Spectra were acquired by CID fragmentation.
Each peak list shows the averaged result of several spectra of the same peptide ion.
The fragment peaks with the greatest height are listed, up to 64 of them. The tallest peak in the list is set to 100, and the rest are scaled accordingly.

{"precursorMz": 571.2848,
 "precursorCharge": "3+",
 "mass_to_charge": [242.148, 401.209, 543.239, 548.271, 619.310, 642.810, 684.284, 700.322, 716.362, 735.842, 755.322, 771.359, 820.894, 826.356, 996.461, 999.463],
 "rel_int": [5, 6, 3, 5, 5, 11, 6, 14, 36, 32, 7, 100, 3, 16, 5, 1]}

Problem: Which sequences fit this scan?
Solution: AVAADERPADPAFPER
P(correct): 0.99

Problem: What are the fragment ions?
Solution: 242.15 [b3], 401.21 [y3], 548.27 [y4], 619.31 [y5], 642.81 [y11^2], 700.32 [y12^2], 716.36 [y6], 735.84 [y13^2], 771.36 [y14^2], 820.89 [y15^2], 996.46 [b10]